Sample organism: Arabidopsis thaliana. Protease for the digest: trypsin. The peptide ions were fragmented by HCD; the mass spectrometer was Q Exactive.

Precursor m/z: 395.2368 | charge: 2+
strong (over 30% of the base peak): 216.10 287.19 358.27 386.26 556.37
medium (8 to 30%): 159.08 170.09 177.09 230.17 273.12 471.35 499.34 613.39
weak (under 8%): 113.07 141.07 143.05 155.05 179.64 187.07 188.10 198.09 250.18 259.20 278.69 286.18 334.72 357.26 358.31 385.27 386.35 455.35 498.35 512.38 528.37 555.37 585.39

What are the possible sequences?
[TMT6plex]-GVLGGTG, very likely, 95%

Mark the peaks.
y2 +TG 177.09, b1 +[TMT6plex]-G 287.19, b2 +V 386.26, b3 +L 499.34, b4 +G 556.37, b5 +G 613.39, y2-H2O 159.08, y3-H2O 216.10, y4-H2O 273.12, a1 259.20, a2 358.27, a3 471.35, a4 528.37, a5 585.39, tag ion 230.17

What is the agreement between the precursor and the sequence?
The m/z should be 395.2370 in theory, so the error is -0.6 ppm.

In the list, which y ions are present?
y2.